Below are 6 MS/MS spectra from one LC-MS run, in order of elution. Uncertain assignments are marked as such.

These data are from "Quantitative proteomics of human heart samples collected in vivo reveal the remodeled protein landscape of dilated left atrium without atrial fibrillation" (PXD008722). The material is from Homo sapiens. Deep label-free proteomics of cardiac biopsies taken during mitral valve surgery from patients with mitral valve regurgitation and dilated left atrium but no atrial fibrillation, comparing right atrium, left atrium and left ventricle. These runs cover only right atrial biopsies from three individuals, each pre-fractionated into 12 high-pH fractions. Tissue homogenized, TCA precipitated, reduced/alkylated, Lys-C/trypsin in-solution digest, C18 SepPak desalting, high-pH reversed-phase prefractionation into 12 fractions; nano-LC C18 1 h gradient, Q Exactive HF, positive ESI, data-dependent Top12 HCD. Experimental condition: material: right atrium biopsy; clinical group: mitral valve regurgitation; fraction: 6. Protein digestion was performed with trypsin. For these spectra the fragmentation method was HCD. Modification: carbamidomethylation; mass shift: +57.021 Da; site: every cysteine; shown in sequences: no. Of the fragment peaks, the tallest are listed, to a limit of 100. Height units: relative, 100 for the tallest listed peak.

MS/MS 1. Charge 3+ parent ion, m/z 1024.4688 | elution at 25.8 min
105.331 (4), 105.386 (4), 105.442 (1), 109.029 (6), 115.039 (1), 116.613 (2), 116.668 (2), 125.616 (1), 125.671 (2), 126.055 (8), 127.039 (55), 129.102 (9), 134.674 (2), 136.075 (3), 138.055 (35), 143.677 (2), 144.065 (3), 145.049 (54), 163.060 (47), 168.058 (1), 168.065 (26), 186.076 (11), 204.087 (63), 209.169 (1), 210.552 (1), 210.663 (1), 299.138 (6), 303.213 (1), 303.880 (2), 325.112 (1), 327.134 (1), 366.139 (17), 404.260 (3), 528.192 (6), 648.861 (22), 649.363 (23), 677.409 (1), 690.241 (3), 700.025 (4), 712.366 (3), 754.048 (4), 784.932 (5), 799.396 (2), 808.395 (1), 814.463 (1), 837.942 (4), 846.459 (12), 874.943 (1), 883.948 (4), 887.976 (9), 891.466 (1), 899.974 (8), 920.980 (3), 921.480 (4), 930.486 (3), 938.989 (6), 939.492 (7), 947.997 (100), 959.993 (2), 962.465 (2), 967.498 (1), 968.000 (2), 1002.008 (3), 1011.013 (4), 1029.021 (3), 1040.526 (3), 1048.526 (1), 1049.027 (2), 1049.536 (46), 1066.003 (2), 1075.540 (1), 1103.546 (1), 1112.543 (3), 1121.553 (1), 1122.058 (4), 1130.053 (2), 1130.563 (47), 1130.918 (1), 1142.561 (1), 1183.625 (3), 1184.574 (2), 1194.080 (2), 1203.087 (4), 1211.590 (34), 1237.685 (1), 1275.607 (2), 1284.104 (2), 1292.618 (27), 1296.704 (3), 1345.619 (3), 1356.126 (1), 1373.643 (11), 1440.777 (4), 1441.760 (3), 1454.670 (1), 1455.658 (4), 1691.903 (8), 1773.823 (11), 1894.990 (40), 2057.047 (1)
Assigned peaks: 303.213 is y2 +RK, 404.260 is y3 +T, 1237.685 is y11, 327.134 is b2 +YY, 712.366 is b6, 799.396 is b7 +S, 962.465 is b8 +Y, 1075.540 is b9 +L, 129.102 is y1-H2O, 299.138 is a2, 138.055 is HexNAc fragment, 144.065 is HexNAc fragment, 168.065 is HexNAc-2H2O, 186.076 is HexNAc-H2O, 204.087 is HexNAc, 366.139 is HexHexNAc, 528.192 is Hex2HexNAc, 700.025 is Y2³⁺, 754.048 is Y3³⁺, 846.459 is Y0²⁺, 947.997 is Y1²⁺, 1049.536 is Y2²⁺, 1130.563 is Y3²⁺, 1211.590 is Y4²⁺, 1292.618 is Y5²⁺, 1691.903 is Y0, 1894.990 is Y1, 136.075 is Imm-Y
What it could be:
* YYKGSLSYLN[+1378.4757]VTRK at M+1 0.90

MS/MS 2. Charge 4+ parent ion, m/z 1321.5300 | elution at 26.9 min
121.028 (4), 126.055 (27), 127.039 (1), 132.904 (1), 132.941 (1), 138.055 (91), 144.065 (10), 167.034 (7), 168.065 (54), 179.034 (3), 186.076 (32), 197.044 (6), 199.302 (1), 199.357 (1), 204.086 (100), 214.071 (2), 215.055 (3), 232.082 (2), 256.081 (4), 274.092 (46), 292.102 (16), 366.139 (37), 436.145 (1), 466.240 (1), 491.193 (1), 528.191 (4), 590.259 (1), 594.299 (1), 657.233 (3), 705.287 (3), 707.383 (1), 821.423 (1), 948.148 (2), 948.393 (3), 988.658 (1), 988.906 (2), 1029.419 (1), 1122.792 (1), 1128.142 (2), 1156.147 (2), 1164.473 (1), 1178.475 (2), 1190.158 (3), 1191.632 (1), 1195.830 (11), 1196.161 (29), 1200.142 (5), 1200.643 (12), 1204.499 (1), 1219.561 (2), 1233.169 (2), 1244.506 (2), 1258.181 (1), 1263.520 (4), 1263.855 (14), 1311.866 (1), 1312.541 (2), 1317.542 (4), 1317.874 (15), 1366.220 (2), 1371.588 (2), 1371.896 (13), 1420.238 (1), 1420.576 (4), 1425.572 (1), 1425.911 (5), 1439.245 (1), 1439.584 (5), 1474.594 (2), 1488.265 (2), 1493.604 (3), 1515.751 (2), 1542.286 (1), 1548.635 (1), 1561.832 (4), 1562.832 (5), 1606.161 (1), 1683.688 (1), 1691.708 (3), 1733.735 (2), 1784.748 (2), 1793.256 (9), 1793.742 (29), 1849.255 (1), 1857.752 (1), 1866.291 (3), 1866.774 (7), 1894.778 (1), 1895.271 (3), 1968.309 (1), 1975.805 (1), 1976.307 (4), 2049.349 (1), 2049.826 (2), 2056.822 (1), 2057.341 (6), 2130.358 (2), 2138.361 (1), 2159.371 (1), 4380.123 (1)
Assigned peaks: 466.240 is y4, 594.299 is y5 +Q, 707.383 is y6 +I, 821.423 is y7 +N, 1219.561 is y10 +TCH, 491.193 is b4, 590.259 is b5 +V, 705.287 is b6 +D, 1178.475 is b10, 138.055 is HexNAc fragment, 144.065 is HexNAc fragment, 168.065 is HexNAc-2H2O, 186.076 is HexNAc-H2O, 204.086 is HexNAc, 366.139 is HexHexNAc, 528.191 is Hex2HexNAc, 1128.142 is Y0³⁺, 1195.830 is Y1³⁺, 1244.506 is Y1+Fuc³⁺, 1263.520 is Y2³⁺, 1317.542 is Y3³⁺, 1425.572 is Y5³⁺, 1691.708 is Y0²⁺, 1894.778 is Y2²⁺, 1975.805 is Y3²⁺, 2056.822 is Y4²⁺, 1196.161 is Y1³⁺ M+1, 1263.855 is Y2³⁺ M+1, 1317.874 is Y3³⁺ M+1, 1425.911 is Y5³⁺ M+1, 1895.271 is Y2²⁺ M+1, 1976.307 is Y3²⁺ M+1
What it could be:
* SCKDVDECALGTHNCSEAETCHNIQGSFR, glycosylated (about 1899 Da of glycan, composition uncertain), taking the precursor as the M+2 isotope peak 0.90

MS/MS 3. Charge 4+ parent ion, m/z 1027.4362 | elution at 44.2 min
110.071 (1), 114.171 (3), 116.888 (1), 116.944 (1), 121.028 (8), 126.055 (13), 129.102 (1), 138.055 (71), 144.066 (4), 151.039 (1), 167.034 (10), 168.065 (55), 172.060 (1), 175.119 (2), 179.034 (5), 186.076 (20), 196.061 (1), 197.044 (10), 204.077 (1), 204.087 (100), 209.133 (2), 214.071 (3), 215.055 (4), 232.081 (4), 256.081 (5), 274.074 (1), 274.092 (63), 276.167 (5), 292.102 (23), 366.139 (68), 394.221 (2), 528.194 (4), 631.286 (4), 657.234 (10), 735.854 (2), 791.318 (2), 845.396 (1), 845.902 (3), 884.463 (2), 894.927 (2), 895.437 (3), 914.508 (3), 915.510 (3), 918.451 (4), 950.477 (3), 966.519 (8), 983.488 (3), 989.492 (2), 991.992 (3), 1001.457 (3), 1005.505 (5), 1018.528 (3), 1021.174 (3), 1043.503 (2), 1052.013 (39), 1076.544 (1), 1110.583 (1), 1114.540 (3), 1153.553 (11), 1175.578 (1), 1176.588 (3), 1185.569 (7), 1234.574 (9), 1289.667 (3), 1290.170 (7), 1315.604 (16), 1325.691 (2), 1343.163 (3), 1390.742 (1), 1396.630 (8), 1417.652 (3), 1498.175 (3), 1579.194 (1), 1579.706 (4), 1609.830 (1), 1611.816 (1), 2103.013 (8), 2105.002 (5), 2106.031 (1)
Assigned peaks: 175.119 is y1 +R, 276.167 is y2 +T, 631.286 is b5, 791.318 is b6 +C, 1001.457 is b8 +PL, 1114.540 is b9 +L, 1185.569 is b10 +A, 138.055 is HexNAc fragment, 144.066 is HexNAc fragment, 168.065 is HexNAc-2H2O, 186.076 is HexNAc-H2O, 204.087 is HexNAc, 274.092 is NeuAc-H2O, 292.102 is NeuAc, 366.139 is HexHexNAc, 528.194 is Hex2HexNAc, 657.234 is HexHexNAcNeuAc, 950.477 is Y0²⁺, 1052.013 is Y1²⁺, 1153.553 is Y2²⁺, 1234.574 is Y3²⁺, 1315.604 is Y4²⁺, 1396.630 is Y5²⁺, 2103.013 is Y1
What it could be:
* KVCQDCPLLAPLN[+2204.7724]DTR at M+2 0.90

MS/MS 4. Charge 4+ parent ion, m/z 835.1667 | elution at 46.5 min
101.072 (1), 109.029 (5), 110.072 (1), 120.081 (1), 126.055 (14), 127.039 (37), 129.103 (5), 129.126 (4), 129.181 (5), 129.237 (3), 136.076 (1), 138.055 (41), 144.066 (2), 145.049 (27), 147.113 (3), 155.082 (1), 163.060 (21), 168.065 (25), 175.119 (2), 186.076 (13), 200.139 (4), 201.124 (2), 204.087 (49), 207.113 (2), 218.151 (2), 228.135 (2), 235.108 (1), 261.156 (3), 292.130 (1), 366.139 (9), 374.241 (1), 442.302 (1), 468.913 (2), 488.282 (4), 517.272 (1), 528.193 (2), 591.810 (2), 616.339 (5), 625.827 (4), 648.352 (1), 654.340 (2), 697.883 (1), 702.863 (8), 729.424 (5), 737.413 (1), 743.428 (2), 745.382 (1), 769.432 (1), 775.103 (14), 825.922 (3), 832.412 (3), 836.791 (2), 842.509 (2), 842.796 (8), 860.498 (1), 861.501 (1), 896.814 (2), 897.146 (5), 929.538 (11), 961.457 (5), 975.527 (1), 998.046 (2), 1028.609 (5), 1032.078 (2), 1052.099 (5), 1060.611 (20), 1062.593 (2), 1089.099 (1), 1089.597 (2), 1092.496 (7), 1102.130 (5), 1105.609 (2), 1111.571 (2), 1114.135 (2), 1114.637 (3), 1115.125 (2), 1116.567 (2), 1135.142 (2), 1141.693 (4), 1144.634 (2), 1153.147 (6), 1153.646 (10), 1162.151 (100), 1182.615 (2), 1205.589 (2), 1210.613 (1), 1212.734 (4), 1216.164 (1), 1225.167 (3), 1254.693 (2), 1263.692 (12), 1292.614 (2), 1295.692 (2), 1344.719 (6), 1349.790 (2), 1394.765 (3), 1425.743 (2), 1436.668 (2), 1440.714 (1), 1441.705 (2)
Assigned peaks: 147.113 is y1 +K, 261.156 is y2 +N, 374.241 is y3 +L, 488.282 is y4 +N, 616.339 is y5 +Q, 729.424 is y6 +L, 842.509 is y7 +L, 929.538 is y8 +S, 1028.609 is y9 +V, 1141.693 is y10 +L, 1212.734 is y11 +A, 1349.790 is y12 +H, 201.124 is b2 +IS, 442.302 is b4 +KI, 129.103 is y1-H2O, 138.055 is HexNAc fragment, 144.066 is HexNAc fragment, 168.065 is HexNAc-2H2O, 186.076 is HexNAc-H2O, 204.087 is HexNAc, 366.139 is HexHexNAc, 528.193 is Hex2HexNAc, 775.103 is Y1³⁺, 842.796 is Y2³⁺, 896.814 is Y3³⁺, 1060.611 is Y0²⁺, 1162.151 is Y1²⁺, 1263.692 is Y2²⁺, 1344.719 is Y3²⁺, 1425.743 is Y4²⁺, 200.139 is int IN-CO, 228.135 is int IN, 101.072 is Imm-Q, 110.072 is Imm-H, 897.146 is Y3³⁺ M+1
What it could be:
* ISKIN[+1216.4229]NTHALVSLLQNLNK at M+1 0.90

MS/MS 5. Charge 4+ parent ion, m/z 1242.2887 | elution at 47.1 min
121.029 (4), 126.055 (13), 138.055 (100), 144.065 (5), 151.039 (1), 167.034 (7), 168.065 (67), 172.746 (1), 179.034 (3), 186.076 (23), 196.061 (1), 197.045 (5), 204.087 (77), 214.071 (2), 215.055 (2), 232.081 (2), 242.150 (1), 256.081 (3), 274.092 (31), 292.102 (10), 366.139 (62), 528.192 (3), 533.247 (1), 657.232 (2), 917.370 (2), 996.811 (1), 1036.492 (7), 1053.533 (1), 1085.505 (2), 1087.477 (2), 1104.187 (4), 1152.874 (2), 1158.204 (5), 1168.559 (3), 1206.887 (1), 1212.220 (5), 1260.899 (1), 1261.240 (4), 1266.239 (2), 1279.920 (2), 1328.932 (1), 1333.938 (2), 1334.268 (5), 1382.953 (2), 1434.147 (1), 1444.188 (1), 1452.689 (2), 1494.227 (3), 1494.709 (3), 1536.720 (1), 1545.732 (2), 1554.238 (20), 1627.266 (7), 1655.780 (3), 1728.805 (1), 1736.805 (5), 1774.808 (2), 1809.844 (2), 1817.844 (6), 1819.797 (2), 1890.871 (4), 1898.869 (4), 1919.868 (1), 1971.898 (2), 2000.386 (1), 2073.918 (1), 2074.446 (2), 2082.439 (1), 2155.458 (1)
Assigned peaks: 533.247 is y4, 917.370 is y7 +SHC, 1087.477 is y9 +GI, 1736.805 is y15, 242.150 is b2 +IQ, 1053.533 is b9, 1168.559 is b10 +D, 1971.898 is y17-NH3, 1036.492 is b9-NH3, 138.055 is HexNAc fragment, 144.065 is HexNAc fragment, 168.065 is HexNAc-2H2O, 186.076 is HexNAc-H2O, 204.087 is HexNAc, 274.092 is NeuAc-H2O, 292.102 is NeuAc, 366.139 is HexHexNAc, 528.192 is Hex2HexNAc, 657.232 is HexHexNAcNeuAc, 1104.187 is Y2³⁺, 1152.874 is Y2+Fuc³⁺, 1158.204 is Y3³⁺, 1212.220 is Y4³⁺, 1266.239 is Y5³⁺, 1452.689 is Y0²⁺, 1554.238 is Y1²⁺, 1627.266 is Y1+Fuc²⁺, 1655.780 is Y2²⁺, 1728.805 is Y2+Fuc²⁺, 1817.844 is Y4²⁺, 1898.869 is Y5²⁺
What it could be:
* IQGEEIVFHDLN[+2059.7349]LTAHGISHCPTCR at M+2 0.90

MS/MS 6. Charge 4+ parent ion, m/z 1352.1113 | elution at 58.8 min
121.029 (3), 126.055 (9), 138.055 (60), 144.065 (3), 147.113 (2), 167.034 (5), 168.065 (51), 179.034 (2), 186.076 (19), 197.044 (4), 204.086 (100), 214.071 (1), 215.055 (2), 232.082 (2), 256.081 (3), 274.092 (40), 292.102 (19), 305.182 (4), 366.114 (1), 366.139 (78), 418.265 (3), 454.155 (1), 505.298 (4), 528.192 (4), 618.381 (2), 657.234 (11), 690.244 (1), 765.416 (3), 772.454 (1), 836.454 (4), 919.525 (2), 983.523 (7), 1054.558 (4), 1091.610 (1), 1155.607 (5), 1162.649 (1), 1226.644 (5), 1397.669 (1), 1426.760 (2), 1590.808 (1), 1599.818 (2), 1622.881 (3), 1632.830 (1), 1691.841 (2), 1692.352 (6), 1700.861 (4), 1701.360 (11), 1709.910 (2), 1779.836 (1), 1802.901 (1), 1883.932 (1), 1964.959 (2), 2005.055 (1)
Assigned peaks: nothing assigned
What it could be: unknown